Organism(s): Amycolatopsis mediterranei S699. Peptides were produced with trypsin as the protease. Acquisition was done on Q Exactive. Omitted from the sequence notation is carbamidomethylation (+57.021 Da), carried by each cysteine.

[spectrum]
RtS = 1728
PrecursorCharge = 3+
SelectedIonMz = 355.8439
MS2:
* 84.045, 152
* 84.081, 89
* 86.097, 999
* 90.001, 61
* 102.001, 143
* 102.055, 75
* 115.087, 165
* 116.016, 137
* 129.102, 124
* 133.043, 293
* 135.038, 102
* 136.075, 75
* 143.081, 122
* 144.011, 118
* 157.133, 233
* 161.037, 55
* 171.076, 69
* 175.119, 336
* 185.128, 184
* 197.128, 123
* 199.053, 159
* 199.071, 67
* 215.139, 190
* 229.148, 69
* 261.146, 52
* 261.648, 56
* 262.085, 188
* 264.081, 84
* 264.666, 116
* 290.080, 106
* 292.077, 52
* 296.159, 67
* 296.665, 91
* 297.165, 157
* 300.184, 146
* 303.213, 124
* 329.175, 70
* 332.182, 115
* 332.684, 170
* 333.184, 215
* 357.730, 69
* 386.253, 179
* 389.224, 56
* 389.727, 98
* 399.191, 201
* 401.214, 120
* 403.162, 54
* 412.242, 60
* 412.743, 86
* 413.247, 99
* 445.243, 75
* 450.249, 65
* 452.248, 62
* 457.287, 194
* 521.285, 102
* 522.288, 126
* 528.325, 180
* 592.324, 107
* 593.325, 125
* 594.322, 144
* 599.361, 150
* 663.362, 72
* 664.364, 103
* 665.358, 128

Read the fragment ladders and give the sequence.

At charge 3+, a precursor m/z of 355.8439 gives a neutral mass of 1064.510 Da.

y ladder, read from the C-terminal end, beginning with water plus a proton (19.018):
y1 175.119: +156.101 = R
y2 303.213: +128.094 = K
y3 450.249: +147.036 = M(+15.99)
y4 521.285: +71.036 = A
y5 592.324: +71.039 = A
y6 663.362: +71.038 = A
Step from the last y ion to MH+: 402.16 = a stretch that the mass alone does not identify

Take a proton (1.007) as the start and read the b series from the N-terminus:
b2 290.080: +289.073 = maybe C(+57.02) + E; order not shown
b3 403.162: +113.082 = L/I

Result: <289.073>LAAAM[+15.9949]KR, incomplete where a mass is shown. L is written for L/I.

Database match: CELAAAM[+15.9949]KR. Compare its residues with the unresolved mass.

289.073: C[+57.0215]E, 289.073 by calculation
Calculated mass 1064.511 Da; observed 1064.510 Da.

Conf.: 0.99
Peak annotations: {"84.05": "Imm-E-H2O", "84.08": "Imm-K-NH3", "86.10": "Imm-L/I", "102.06": "Imm-E", "133.04": "a1+", "175.12": "y1+", "229.15": "y4-CH4SO++", "261.15": "y4++", "262.09": "a2+", "264.67": "y5-CH4SO++", "290.08": "b2+", "296.67": "y5++", "300.18": "y6-CH4SO++", "303.21": "y2+", "332.18": "y6++", "403.16": "b3+", "450.25": "y3+", "457.29": "y4-CH4SO+", "521.29": "y4+", "528.33": "y5-CH4SO+", "592.32": "y5+", "599.36": "y6-CH4SO+", "663.36": "y6+"}